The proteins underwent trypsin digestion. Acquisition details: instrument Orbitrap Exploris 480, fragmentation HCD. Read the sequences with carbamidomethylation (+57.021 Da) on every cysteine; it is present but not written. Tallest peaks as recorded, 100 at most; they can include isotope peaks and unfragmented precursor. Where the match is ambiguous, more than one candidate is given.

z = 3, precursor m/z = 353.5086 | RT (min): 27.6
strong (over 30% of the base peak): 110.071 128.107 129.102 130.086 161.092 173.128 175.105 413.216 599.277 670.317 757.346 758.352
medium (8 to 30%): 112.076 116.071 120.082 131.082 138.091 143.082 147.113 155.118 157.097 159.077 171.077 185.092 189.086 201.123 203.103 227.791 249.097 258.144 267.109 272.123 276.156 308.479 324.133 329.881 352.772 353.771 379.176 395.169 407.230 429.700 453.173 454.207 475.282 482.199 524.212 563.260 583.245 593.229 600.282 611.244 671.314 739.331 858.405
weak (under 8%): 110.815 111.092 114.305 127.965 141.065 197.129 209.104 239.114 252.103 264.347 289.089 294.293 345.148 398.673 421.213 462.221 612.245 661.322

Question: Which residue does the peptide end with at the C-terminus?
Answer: It is lysine (K).

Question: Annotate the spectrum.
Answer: 147.113: y1 +K | 276.156: y2 +E | 413.216: y3 +H | 599.277: y5 +GE | 670.317: y6 +A | 757.346: y7 +S | 379.176: y7 2+ | 858.405: y8 +T | 429.700: y8 2+ | 201.123: b2 +VT | 129.102: y1-H2O | 130.086: y1-NH3 | 258.144: y2-H2O | 739.331: y7-H2O | 173.128: a2 | 131.082: internal SA-CO | 141.065: internal SA-H2O | 159.077: internal SA | 161.092: internal TS-CO | 171.077: internal TS-H2O | 185.092: internal TT-H2O | 189.086: internal TS | 203.103: internal TT | 239.114: internal EH-CO | 249.097: internal EH-H2O | 267.109: internal EH | 324.133: internal GEH | 395.169: internal AGEH | 453.173: internal GEHE | 110.071: H immonium | 600.282: y5 13C | 671.314: y6 13C | 758.352: y7 13C

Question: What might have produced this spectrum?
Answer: VTTSAGEHEK
ID confidence: 0.99

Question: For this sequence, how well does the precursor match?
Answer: m/z calculated: 353.5086. Resulting error: 0.0 ppm.